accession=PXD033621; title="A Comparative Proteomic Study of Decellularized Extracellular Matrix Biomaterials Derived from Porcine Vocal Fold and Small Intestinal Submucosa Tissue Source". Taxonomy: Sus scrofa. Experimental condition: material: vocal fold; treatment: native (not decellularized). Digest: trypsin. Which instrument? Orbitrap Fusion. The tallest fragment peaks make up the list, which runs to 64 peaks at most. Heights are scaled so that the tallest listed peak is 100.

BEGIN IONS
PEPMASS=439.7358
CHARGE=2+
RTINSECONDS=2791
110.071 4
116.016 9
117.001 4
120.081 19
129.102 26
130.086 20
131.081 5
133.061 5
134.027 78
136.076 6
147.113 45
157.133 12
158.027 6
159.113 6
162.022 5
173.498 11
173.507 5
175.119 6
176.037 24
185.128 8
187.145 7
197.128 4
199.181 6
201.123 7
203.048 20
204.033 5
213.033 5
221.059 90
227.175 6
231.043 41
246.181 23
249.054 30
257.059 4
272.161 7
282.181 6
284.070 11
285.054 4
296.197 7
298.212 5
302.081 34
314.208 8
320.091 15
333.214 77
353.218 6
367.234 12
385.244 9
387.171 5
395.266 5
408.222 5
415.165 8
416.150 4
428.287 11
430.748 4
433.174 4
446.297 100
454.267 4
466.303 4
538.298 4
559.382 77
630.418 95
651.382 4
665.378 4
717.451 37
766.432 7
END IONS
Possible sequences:
  C[Carboxymethyl]SALLSVK - 99%
Mass error: -1.0 ppm; Explained intensity: 78%; Cleavages seen: 7 of 7
Interpreted peaks:
- y1-H2O, 129.102
- y1-NH3, 130.086
- a1, 134.027
- y1, 147.113
- internal AL-CO, 157.133
- internal AL, 185.128
- internal LL-CO, 199.181
- internal LS, 201.123
- a2, 221.059
- internal LL, 227.175
- b2-H2O, 231.043
- y2, 246.181
- b2, 249.054
- internal SAL, 272.161
- internal LLS-H2O, 296.197
- internal ALL, 298.212
- b3-H2O, 302.081
- internal LLS, 314.208
- b3, 320.091
- y3, 333.214
- internal SALL, 385.244
- b4-H2O, 415.165
- y4-H2O, 428.287
- b4, 433.174
- y4, 446.297
- y5, 559.382
- y6, 630.418
- y7, 717.451